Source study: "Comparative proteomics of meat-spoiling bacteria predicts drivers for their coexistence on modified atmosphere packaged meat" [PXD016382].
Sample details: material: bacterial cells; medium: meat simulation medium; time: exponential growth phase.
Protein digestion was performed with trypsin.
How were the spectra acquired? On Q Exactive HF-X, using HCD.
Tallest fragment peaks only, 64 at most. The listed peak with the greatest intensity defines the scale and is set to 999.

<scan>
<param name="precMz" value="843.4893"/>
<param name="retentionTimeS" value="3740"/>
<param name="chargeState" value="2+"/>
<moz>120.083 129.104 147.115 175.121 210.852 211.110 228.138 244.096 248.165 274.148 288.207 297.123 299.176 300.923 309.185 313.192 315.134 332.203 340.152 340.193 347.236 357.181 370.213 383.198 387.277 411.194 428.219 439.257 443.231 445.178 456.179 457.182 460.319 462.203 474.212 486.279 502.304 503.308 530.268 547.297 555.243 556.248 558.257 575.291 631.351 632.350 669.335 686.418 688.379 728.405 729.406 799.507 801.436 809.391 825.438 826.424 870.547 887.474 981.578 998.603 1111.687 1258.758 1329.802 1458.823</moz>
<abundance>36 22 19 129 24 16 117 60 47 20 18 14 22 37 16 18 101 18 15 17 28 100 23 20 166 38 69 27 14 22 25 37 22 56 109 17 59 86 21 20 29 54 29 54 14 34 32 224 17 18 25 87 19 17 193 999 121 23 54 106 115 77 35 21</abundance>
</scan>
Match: INEAFLQALPELVTK
Estimated confidence: 0.99
Close rivals: nothing close
PTMs: none
Elemental formula: C78H128N18O23
Calculated mass: 1684.9400 Da
Precursor mass error: +14.3 ppm
Intensity explained: 42%
From protein: UDP-N-acetylglucosamine--N-acetylmuramyl-(pentapeptide) pyrophosphoryl-undecaprenol N-acetylglucosamine transferase (murG, A0A5F0MDH7)
Precursor neutral mass: 1684.964 Da
Annotation: immonium F at 120.083, y1-H2O at 129.104, y1 at 147.115, b2-NH3 at 211.110, b2 at 228.138, y2 at 248.165, internal NEA-H2O at 297.123, internal LQA at 313.192, internal NEA at 315.134, internal AFL at 332.203, b3-NH3 at 340.152, internal LPE at 340.193, y3 at 347.236, b3 at 357.181, b4-NH3 at 411.194, b4 at 428.219, y4 at 460.319, internal NEAF at 462.203, a5 at 547.297, b5-NH3 at 558.257, b5 at 575.291, y6 at 686.418, b6 at 688.379, y7 at 799.507, y8 at 870.547, b8 at 887.474, y9-NH3 at 981.578, y9 at 998.603, y10 at 1111.687, y11 at 1258.758, y12 at 1329.802